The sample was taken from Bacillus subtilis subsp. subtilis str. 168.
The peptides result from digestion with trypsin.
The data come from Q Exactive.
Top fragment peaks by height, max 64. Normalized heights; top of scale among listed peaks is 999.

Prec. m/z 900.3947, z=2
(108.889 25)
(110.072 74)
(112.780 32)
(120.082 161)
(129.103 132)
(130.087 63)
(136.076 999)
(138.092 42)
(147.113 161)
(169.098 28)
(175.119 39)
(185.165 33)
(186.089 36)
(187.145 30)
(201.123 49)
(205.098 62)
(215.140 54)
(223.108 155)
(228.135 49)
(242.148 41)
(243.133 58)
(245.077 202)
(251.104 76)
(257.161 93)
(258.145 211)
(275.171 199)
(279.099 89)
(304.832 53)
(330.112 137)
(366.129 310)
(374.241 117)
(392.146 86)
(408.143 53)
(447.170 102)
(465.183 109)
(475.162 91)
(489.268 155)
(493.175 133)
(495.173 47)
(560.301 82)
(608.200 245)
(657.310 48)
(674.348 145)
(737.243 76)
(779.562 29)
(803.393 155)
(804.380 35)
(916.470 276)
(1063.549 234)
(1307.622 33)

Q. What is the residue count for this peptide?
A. Its length is 15 residues.

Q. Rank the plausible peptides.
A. (-17.03)-QMSYDEFLENADVQK, 99%

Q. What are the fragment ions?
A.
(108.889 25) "unknown"
(110.072 74) "unknown"
(112.780 32) "unknown"
(120.082 161) "immonium F"
(129.103 132) "y1-H2O"
(130.087 63) "y1-NH3"
(136.076 999) "immonium Y"
(138.092 42) "unknown"
(147.113 161) "y1"
(169.098 28) "unknown"
(175.119 39) "unknown"
(185.165 33) "unknown"
(186.089 36) "internal NA"
(187.145 30) "unknown"
(201.123 49) "unknown"
(205.098 62) "unknown"
(215.140 54) "internal LE-CO"
(223.108 155) "internal SY-CO"
(228.135 49) "internal VQ"
(242.148 41) "unknown"
(243.133 58) "internal LE"
(245.077 202) "internal DE"
(251.104 76) "internal SY"
(257.161 93) "y2-H2O"
(258.145 211) "y2-NH3"
(275.171 199) "y2"
(279.099 89) "internal YD"
(304.832 53) "unknown"
(330.112 137) "b3"
(366.129 310) "internal SYD"
(374.241 117) "y3"
(392.146 86) "internal DEF"
(408.143 53) "internal YDE"
(447.170 102) "unknown"
(465.183 109) "a4"
(475.162 91) "b4-H2O"
(489.268 155) "y4"
(493.175 133) "b4"
(495.173 47) "internal SYDE"
(560.301 82) "y5"
(608.200 245) "b5"
(657.310 48) "y6-NH3"
(674.348 145) "y6"
(737.243 76) "b6"
(779.562 29) "unknown"
(803.393 155) "y7"
(804.380 35) "unknown"
(916.470 276) "y8"
(1063.549 234) "y9"
(1307.622 33) "y11"

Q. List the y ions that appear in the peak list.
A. y1, y2, y3, y4, y5, y6, y7, y8, y9 and y11.

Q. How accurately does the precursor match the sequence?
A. theoretical_mz=900.3933; error=+1.6 ppm.

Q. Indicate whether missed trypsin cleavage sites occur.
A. Zero missed sites.